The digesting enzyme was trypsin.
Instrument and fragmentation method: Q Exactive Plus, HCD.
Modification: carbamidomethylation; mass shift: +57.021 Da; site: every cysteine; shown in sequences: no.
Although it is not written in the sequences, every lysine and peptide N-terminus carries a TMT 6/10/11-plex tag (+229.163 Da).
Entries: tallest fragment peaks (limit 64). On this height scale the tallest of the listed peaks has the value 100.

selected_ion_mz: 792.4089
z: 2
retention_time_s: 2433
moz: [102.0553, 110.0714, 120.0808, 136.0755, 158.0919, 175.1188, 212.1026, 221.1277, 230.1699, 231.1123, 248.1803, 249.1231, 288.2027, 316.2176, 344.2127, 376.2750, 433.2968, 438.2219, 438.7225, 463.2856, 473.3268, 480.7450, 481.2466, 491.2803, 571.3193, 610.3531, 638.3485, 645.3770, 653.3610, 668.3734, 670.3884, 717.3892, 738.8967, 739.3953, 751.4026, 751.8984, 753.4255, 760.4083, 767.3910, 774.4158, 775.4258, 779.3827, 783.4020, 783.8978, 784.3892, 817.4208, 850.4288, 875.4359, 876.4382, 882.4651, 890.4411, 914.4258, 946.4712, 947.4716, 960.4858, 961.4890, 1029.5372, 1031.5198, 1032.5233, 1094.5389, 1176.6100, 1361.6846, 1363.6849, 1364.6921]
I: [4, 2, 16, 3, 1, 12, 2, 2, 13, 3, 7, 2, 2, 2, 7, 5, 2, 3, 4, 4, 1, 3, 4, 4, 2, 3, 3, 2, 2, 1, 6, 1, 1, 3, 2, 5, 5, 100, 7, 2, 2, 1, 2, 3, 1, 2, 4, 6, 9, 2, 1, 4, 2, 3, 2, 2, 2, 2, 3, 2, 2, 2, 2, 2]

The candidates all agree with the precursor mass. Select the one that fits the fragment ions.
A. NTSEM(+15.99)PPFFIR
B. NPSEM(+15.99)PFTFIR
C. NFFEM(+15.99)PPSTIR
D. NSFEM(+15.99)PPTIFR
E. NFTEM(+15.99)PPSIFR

C
Matched b and y ions: 3 for A, 3 for B, 10 for C, 2 for D and 3 for E.

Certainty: 0.99
Identified fragments:
175.1188	y1
288.2027	y2
670.3884	y6
817.4208	y7
946.4712	y8
344.2127	b1
491.2803	b2
638.3485	b3
767.3910	b4
914.4258	b5
158.0919	y1-NH3
653.3610	y6-NH3
753.4255	y7-CH4SO
882.4651	y8-CH4SO
1029.5372	y9-CH4SO
1176.6100	y10-CH4SO
850.4288	b5-CH4SO
316.2176	a1
463.2856	a2
610.3531	a3
739.3953	a4
760.4083	precursor-CH4SO++
783.4020	precursor-H2O++
783.8978	precursor-NH3++
102.0553	imm E
120.0808	imm F
230.1699	cleaved tag
Likely co-fragmented peptide: TVGSAEEGAFTFAPPQAGSYR, 3+, precursor 791.40. Ions: b5 645.3770, b6 774.4158, y8 875.4359, b8 960.4858, b9 1031.5198